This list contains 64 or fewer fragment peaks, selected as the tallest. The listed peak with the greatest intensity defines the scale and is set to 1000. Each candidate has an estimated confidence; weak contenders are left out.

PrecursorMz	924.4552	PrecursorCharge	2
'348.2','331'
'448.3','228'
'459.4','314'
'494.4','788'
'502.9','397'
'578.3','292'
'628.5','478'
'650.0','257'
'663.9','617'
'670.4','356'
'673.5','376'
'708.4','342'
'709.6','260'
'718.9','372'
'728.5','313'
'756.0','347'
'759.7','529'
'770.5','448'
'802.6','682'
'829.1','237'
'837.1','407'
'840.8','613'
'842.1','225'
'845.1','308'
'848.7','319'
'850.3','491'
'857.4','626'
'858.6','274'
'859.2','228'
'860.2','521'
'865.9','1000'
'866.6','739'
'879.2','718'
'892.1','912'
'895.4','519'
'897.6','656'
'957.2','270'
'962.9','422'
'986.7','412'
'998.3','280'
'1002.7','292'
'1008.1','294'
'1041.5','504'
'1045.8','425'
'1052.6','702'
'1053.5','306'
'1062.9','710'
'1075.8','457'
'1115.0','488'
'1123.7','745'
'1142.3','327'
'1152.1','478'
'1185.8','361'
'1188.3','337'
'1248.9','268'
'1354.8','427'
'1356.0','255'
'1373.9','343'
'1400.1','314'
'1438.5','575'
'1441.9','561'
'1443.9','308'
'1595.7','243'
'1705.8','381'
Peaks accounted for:
494.4  y4
1400.1  y12
859.2  y15(2+) +MVS
1041.5  b9
1354.8  b12 +DVV
1441.9  b13 +S
1002.7  y9-NH3
Suggested sequence: MMVSHKDLVDVVSPYQ (90%)
Molecular formula: C81H130N20O25S2; Monoisotopic mass: 1846.8957 Da; Mass error: +0.1 ppm; Cleavages seen: 5 of 15; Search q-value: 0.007; From protein: DNA-directed RNA polymerase subunit Rpo10 (rpo10, A0A8T5CJN9); Residues: 49-64; Observed mass: 1846.896 Da; Residues the ladder does not order: M2-S4, H5-V9, D10-V12, P14-Q16

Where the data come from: The sample was prepared from Haloferax volcanii. Recorded for this sample: material: cytoplasmic extract, nickel affinity eluate; extract: His6-tag co-affinity isolation, tryptic digest. Cleaved with trypsin. Recorded with CID fragmentation (instrument: LTQ Orbitrap Velos). Expect fragment mass errors of up to 0.5 m/z.